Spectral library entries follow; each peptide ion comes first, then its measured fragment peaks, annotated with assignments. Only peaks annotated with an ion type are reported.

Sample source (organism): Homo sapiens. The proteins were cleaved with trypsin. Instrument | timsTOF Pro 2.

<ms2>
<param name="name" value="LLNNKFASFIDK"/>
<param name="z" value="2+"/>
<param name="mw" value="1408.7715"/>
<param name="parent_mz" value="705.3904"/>
<peaks>
  <Peak mz="435.748" intensity="22" label="b8-H2O^2+"/>
  <Peak mz="592.309" intensity="110" label="y10^2+"/>
  <Peak mz="680.352" intensity="78" label="y6"/>
  <Peak mz="809.425" intensity="23" label="y7-H2O"/>
  <Peak mz="827.428" intensity="36" label="y7"/>
  <Peak mz="955.522" intensity="55" label="y8"/>
  <Peak mz="1035.557" intensity="86" label="b9"/>
  <Peak mz="1069.566" intensity="22" label="y9"/>
  <Peak mz="1183.608" intensity="98" label="y10"/>
  <Peak mz="1409.776" intensity="999" label="precursor"/>
</peaks>
</ms2>
Posterior probability: 99%

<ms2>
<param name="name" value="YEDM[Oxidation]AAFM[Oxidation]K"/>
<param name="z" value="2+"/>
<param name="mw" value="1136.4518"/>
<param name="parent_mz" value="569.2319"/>
<peaks>
  <Peak mz="265.119" intensity="241" label="a2"/>
  <Peak mz="293.114" intensity="89" label="b2"/>
  <Peak mz="294.147" intensity="113" label="y2"/>
  <Peak mz="334.106" intensity="48" label="internal-DM[Oxidation]A"/>
  <Peak mz="377.219" intensity="74" label="y3-CH4SO"/>
  <Peak mz="405.144" intensity="79" label="internal-DM[Oxidation]AA"/>
  <Peak mz="408.139" intensity="143" label="b3"/>
  <Peak mz="441.215" intensity="207" label="y3"/>
  <Peak mz="448.252" intensity="96" label="y4-CH4SO"/>
  <Peak mz="512.254" intensity="235" label="y4"/>
  <Peak mz="519.291" intensity="141" label="y5-CH4SO"/>
  <Peak mz="555.173" intensity="47" label="b4"/>
  <Peak mz="583.289" intensity="301" label="y5"/>
  <Peak mz="598.218" intensity="35" label="a5"/>
  <Peak mz="626.212" intensity="52" label="b5"/>
  <Peak mz="633.252" intensity="49" label="b6-CH4SO"/>
  <Peak mz="666.326" intensity="167" label="y6-CH4SO"/>
  <Peak mz="669.258" intensity="29" label="a6"/>
  <Peak mz="697.249" intensity="74" label="b6"/>
  <Peak mz="730.324" intensity="169" label="y6"/>
  <Peak mz="781.354" intensity="999" label="y7-CH4SO"/>
  <Peak mz="827.341" intensity="27" label="y7-H2O"/>
  <Peak mz="845.352" intensity="875" label="y7"/>
  <Peak mz="910.394" intensity="396" label="y8-CH4SO"/>
  <Peak mz="927.355" intensity="26" label="b8-CH4SO"/>
  <Peak mz="956.382" intensity="102" label="y8-H2O"/>
  <Peak mz="974.395" intensity="402" label="y8"/>
  <Peak mz="1137.464" intensity="147" label="precursor"/>
</peaks>
</ms2>
Posterior probability: 99%